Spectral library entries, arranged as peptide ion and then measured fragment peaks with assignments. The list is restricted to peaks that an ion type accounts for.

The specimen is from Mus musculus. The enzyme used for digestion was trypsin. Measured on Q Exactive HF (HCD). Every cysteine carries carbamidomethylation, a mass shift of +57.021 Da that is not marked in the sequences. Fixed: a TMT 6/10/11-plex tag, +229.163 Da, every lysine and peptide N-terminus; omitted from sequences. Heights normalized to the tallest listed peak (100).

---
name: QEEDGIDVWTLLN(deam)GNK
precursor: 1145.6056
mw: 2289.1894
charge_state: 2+
peak_list:
  230.170: 31  # intact tag
  330.234: 4  # a1
  358.229: 12  # b1
  376.276: 16  # y1
  459.277: 3  # a2
  487.272: 11  # b2
  490.319: 7  # y2
  529.332: 2  # y3-H2O
  530.311: 2  # y3-NH3
  547.340: 100  # y3
  588.319: 3  # a3
  616.314: 9  # b3
  644.361: 10  # y4-H2O
  662.367: 48  # y4
  731.341: 42  # b4
  775.451: 13  # y5
  788.363: 9  # b5
  873.451: 6  # a6
  888.535: 8  # y6
  901.446: 11  # b6
  989.583: 10  # y7
  998.464: 2  # b7-H2O
  1016.474: 42  # b7
  1115.542: 18  # b8
  1136.598: 4  # prec-H2O 2+
  1137.097: 11  # prec-NH3 2+
  1175.662: 8  # y8
  1301.623: 7  # b9
  1302.623: 8  # b9 13C
  1384.661: 4  # b10-H2O
  1389.759: 4  # y10
  1402.670: 4  # b10
  1403.671: 4  # b10 13C
  1497.741: 3  # b11-H2O
  1498.742: 3  # b11-H2O 13C
  1515.752: 5  # b11
  1559.865: 5  # y12
  1560.866: 6  # y12 13C
  1628.839: 6  # b12
  1629.840: 8  # b12 13C
  1743.866: 10  # b13
  1744.869: 14  # b13 13C
Probability correct: 0.99

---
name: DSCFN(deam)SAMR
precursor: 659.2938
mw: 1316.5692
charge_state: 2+
peak_list:
  104.053: 4  # immonium M
  112.087: 3  # immonium R-NH3
  120.081: 3  # immonium F
  158.093: 6  # y1-NH3
  175.119: 30  # y1
  230.170: 13  # intact tag
  289.133: 9  # y2-NH3
  306.160: 2  # y2
  345.198: 17  # b1
  360.170: 3  # y3-NH3
  377.197: 2  # y3
  404.235: 2  # a2
  414.220: 2  # b2-H2O
  432.230: 5  # b2
  446.218: 3  # y4-H2O
  447.202: 2  # y4-NH3
  464.229: 100  # y4
  561.245: 4  # y5-H2O
  562.226: 2  # y5-NH3
  564.267: 3  # a3
  579.256: 10  # y5
  592.260: 12  # b3
  650.286: 5  # prec-H2O 2+
  711.332: 6  # a4
  726.323: 3  # y6
  739.330: 8  # b4
  836.344: 2  # b5-H2O
  854.356: 61  # b5
  886.358: 2  # y7
  923.375: 3  # b6-H2O
  941.388: 11  # b6
  973.387: 14  # y8
  984.431: 4  # a7
  994.411: 2  # b7-H2O
  1012.425: 13  # b7
  1115.470: 2  # a8
  1143.461: 6  # b8
Probability correct: 0.99

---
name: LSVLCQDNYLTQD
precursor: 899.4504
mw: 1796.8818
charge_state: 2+
peak_list:
  101.072: 9  # immonium Q
  133.043: 9  # immonium C(cam)
  136.076: 41  # immonium Y
  197.129: 4  # int. LT-H2O
  212.103: 7  # int. TQ-H2O
  215.139: 7  # int. LT
  230.078: 6  # int. DN
  230.114: 51  # int. TQ
  230.171: 15  # intact tag
  244.093: 48  # y2-H2O
  245.077: 39  # y2-NH3
  262.104: 29  # y2
  289.097: 7  # int. CQ
  315.259: 5  # a1
  343.255: 15  # b1
  345.141: 5  # y3-H2O
  346.125: 14  # y3-NH3
  358.137: 6  # int. QDN
  363.151: 24  # y3
  393.141: 5  # int. DNY
  404.124: 10  # int. CQD
  430.287: 21  # b2
  501.360: 10  # a3
  511.345: 7  # b3-H2O
  518.167: 8  # int. CQDN
  529.355: 57  # b3
  642.439: 100  # b4
  774.476: 10  # a5
  802.470: 47  # b5
  902.532: 5  # a6
  930.529: 24  # b6
  1045.556: 48  # b7
  1131.604: 8  # a8
  1142.575: 6  # b8-NH3
  1159.599: 76  # b8
  1294.667: 23  # a9
  1305.640: 5  # b9-NH3
  1322.663: 48  # b9
  1407.753: 6  # a10
  1435.748: 17  # b10
  1518.783: 5  # b11-H2O
Probability correct: 0.99